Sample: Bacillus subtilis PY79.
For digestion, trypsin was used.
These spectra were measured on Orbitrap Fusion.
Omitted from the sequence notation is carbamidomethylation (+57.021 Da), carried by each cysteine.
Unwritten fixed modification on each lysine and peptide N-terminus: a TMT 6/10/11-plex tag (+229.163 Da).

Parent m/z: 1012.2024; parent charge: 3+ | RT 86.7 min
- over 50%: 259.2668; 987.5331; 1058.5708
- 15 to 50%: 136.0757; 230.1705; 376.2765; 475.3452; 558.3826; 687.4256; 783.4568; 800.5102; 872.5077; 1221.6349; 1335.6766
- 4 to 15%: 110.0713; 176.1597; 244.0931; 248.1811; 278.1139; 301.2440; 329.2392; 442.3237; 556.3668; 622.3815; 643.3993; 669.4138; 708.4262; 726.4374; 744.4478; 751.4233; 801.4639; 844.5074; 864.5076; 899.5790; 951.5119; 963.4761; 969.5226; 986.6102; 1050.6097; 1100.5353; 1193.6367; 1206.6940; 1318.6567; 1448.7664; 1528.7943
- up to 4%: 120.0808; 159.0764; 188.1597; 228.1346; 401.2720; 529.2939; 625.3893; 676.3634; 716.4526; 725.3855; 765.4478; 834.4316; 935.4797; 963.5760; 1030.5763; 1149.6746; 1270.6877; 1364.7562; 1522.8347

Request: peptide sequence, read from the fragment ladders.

The precursor, m/z 1012.2024 with charge state 3+, has neutral mass 3033.585 Da.

Stepping through the y ions from the C-terminus, beginning from water plus a proton (19.018):
y1 376.2765: +357.2587 = K(+229.16)
y2 475.3452: +99.0687 = V
y3 622.3815: +147.0363 = M(+15.99)
y4 751.4233: +129.0418 = E
y5 864.5076: +113.0843 = L/I
y6 963.5760: +99.0684 = V
y7 1050.6097: +87.0337 = S
y9 1270.6877: +220.0780 = possibly G + Y (order not shown)
Interval from the last y ion to the full peptide (MH+): 1763.90 = a gap of unknown composition

b ladder, starting at 1.007 for a proton, read from the N-terminus:
b1 329.2392: +328.2319 = V with the terminal +229.16
b2 442.3237: +113.0845 = L/I
b3 556.3668: +114.0431 = N
b4 643.3993: +87.0325 = S
b5 744.4478: +101.0485 = T
b6 801.4639: +57.0161 = G
b7 872.5077: +71.0438 = A
b8 987.5331: +115.0254 = D
b9 1058.5708: +71.0377 = A
b10 1221.6349: +163.0641 = Y
b11 1335.6766: +114.0417 = N
b12 1448.7664: +113.0898 = L/I

b 1448.7664 plus y 1270.6877 differs from the neutral mass plus two protons by 316.15 = possibly C(+57.02) + R (order not shown)

These singly charged ions give only part of the sequence: VLNSTGADAYNL{316.15}{220.0780}SVLEM[Oxidation]VK. Read L as L or I.

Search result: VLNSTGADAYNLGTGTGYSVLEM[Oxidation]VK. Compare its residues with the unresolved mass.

GTGT weighs 316.138, for the gap of 316.15.
GY weighs 220.085, for the gap of 220.0780.
Whole peptide: calculated 3033.573 Da, measured 3033.585.

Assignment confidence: 0.99
Explained peaks:
immonium Y 136.0757
internal TG 159.0764
internal LN 228.1346
whole tag 230.1705
internal GAD 244.0931
internal YN 278.1139
a1+ 301.2440
b1+ 329.2392
y1+ 376.2765
b2+ 442.3237
y2+ 475.3452
b3+ 556.3668
y3-CH4SO+ 558.3826
y3+ 622.3815
b4-H2O+ 625.3893
b4+ 643.3993
y4-CH4SO+ 687.4256
a5+ 716.4526
b5-H2O+ 726.4374
b5+ 744.4478
y4+ 751.4233
b6-H2O+ 783.4568
y5-CH4SO+ 800.5102
b6+ 801.4639
a7+ 844.5074
y5+ 864.5076
b7+ 872.5077
y6-CH4SO+ 899.5790
y6+ 963.5760
b8-H2O+ 969.5226
y7-CH4SO+ 986.6102
b8+ 987.5331
a9+ 1030.5763
y7+ 1050.6097
b9+ 1058.5708
y8-CH4SO+ 1149.6746
a10+ 1193.6367
y9-CH4SO+ 1206.6940
b10+ 1221.6349
y9+ 1270.6877
b11-NH3+ 1318.6567
b11+ 1335.6766
y11-CH4SO+ 1364.7562
b12+ 1448.7664
y13-CH4SO+ 1522.8347